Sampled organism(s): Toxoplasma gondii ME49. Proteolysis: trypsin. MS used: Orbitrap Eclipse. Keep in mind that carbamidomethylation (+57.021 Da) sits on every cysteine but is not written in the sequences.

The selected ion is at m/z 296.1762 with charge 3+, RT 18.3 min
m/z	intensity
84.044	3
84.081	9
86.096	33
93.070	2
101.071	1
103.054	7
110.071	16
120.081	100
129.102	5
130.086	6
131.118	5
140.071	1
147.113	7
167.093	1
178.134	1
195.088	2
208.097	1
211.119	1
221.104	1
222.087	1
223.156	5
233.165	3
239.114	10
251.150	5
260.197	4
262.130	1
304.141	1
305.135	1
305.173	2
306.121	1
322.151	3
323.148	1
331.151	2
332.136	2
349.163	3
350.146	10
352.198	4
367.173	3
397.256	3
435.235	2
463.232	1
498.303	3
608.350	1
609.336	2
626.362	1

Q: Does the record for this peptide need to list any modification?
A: None to report.

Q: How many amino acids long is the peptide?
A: A total of 7 residues.

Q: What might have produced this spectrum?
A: FLQTHIK (confidence 99%)

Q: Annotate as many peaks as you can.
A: 120.081 (Imm-F); 86.096 (Imm-L/I); 110.071 (Imm-H); 239.114 (internal TH); 84.081 (Imm-K-NH3); 147.113 (y1); 130.086 (y1-NH3); 129.102 (y1-H2O); 223.156 (internal HI-CO); 251.150 (internal HI); 260.197 (y2); 352.198 (internal THI); 349.163 (internal QTH-H2O); 367.173 (internal QTH); 84.044 (Imm-Q-NH3); 397.256 (y3); 498.303 (y4); 233.165 (a2); 609.336 (y5-NH3); 305.173 (y5-NH3²⁺); 211.119 (internal TH-CO); 608.350 (y5-H2O); 221.104 (internal TH-H2O); 626.362 (y5); 101.071 (Imm-Q)

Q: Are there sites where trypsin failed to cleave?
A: There are none.